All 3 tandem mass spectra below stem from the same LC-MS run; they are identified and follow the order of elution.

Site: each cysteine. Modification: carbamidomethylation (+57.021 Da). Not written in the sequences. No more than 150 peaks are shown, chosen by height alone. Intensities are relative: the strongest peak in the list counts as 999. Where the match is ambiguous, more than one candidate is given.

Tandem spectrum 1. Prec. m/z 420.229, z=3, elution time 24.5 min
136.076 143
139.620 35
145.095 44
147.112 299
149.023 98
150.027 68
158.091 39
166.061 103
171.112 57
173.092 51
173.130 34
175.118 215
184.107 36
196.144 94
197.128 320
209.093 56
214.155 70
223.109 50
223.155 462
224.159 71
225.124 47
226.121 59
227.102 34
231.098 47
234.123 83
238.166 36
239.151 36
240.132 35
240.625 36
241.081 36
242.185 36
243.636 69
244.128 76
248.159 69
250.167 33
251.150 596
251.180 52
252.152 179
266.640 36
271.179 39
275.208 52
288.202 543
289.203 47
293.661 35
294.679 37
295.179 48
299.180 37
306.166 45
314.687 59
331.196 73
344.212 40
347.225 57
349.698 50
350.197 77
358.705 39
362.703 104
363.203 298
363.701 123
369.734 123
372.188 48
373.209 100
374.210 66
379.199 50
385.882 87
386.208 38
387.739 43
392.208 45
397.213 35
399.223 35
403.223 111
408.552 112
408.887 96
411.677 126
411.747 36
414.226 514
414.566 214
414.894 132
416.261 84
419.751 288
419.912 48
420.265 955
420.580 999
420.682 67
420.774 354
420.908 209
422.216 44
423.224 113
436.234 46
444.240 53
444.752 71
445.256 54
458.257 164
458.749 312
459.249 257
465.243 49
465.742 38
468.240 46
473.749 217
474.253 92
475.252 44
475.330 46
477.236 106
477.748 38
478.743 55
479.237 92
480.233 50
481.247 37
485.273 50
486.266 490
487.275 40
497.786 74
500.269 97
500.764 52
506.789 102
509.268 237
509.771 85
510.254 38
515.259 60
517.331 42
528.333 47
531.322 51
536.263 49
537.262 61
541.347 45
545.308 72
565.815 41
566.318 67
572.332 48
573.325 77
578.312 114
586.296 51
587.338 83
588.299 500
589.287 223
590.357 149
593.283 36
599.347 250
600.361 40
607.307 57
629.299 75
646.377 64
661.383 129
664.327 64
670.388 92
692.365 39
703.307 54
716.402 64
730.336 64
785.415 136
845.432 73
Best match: QLATEQGKDIR (confidence 0.99)
Ions assigned:
y2: 288.202
parent-H2O+++: 414.226
y9++: 509.268
y8++: 473.749
y1: 175.118
y7++: 423.224
b9-H2O++: 477.236
y8++ isotope: 474.253
y9++ isotope: 509.771
a2: 214.155
y6: 716.402
y4: 531.322
y6-H2O++: 349.698
b3-H2O: 295.179
b2-NH3: 225.124
y2 isotope: 289.203
y10++: 565.815
y6++: 358.705
y1-NH3: 158.091
y5++: 294.679
Apparently also in the isolation window: VRTELADKVTK, 3+, precursor 420.58. Ions: y1 147.112, y2 248.159, y3 347.225, b4 486.266, b5 599.347, y6 661.383, b6 670.388, b7 785.415

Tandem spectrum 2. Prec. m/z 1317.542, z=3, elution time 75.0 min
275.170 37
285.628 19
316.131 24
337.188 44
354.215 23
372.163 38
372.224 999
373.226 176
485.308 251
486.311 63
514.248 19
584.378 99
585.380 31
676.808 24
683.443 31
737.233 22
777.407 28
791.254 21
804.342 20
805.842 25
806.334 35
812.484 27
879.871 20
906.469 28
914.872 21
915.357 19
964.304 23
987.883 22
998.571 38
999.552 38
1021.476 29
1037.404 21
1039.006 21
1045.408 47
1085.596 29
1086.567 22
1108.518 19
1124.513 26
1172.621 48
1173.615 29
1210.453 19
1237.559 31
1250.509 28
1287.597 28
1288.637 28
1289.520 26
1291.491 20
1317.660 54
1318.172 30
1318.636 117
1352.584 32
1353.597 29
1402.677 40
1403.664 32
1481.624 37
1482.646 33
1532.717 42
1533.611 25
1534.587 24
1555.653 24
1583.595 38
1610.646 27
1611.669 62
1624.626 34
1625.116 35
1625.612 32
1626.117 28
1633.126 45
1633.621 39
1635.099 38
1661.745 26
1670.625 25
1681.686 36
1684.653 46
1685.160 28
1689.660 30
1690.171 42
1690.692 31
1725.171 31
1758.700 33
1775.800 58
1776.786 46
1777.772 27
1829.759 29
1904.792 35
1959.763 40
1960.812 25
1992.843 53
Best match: M(ox)APPPKEVEEDSEDEEMSEDEEDDSSGEEVVIPQK (confidence 0.98)
Ions assigned:
y3: 372.224
y4: 485.308
y3 isotope: 373.226
y5: 584.378
y4 isotope: 486.311
y16: 1775.800
y11: 1172.621
y13: 1402.677
b17: 1959.763
y28-H2O++: 1583.595
y9: 998.571
y2: 275.170
b15-H2O: 1681.686
y17: 1904.792
y6: 683.443
y5 isotope: 585.380
b31-NH3++: 1725.171
y11 isotope: 1173.615
y10: 1085.596
b33-H2O++: 1829.759
y7: 812.484
b10: 1124.513
y27-NH3++: 1534.587
b3: 316.131
y3-H2O: 354.215
b16++: 914.872
y16-NH3++: 879.871
b21++: 1210.453

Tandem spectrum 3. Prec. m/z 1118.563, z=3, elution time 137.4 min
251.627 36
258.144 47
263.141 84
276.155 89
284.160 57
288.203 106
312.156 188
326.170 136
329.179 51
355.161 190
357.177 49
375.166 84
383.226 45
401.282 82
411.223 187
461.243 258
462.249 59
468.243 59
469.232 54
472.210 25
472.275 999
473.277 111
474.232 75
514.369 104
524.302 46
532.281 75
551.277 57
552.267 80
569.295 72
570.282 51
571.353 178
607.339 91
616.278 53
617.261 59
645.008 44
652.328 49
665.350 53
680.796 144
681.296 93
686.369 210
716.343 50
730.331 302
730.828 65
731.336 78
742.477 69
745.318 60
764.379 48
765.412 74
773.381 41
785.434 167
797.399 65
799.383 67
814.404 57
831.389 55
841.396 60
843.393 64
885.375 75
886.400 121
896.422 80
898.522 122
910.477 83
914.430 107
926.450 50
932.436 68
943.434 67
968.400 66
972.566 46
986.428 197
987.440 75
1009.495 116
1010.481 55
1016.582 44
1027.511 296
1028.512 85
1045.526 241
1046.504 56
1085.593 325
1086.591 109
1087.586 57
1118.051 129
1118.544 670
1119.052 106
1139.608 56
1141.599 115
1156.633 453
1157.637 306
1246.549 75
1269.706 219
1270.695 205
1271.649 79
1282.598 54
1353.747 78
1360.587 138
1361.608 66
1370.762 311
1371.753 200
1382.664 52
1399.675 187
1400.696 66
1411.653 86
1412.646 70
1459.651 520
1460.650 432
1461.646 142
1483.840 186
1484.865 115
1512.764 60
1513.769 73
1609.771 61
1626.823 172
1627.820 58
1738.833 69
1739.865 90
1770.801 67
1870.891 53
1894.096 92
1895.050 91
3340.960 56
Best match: DFPEQLTTLPELETINLEENEIVDVPVEK (confidence 0.99)
Ions assigned:
y4: 472.275
b6: 730.331
b9-H2O: 1027.511
b9: 1045.526
y6: 686.369
int. PEQ: 355.161
int. DVP: 312.156
int. VDVP: 411.223
y12: 1399.675
y5: 571.353
y14: 1626.823
y7: 785.434
int. PVE: 326.170
y8: 898.522
y10: 1141.599
y4 isotope: 473.277
b8-H2O: 914.430
y2: 276.155
b9-H2O isotope: 1028.512
b6 isotope: 731.336
b13: 1513.769
int. PEQLT: 569.295
b8: 932.436
y14-NH3: 1609.771
y13: 1512.764
int. PEQL: 468.243
b5: 617.261
y14 isotope: 1627.820
b7: 831.389
int. PELE: 469.232
y12-NH3: 1382.664
int. TIN: 329.179
int. NLE: 357.177
y2-H2O: 258.144

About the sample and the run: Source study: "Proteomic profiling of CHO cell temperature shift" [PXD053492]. The analysed material came from Cricetulus griseus. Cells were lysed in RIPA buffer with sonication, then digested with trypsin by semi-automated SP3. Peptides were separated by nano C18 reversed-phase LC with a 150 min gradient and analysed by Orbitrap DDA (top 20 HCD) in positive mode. Protease: trypsin. Tandem mass spectra were obtained on Orbitrap Eclipse by means of HCD fragmentation.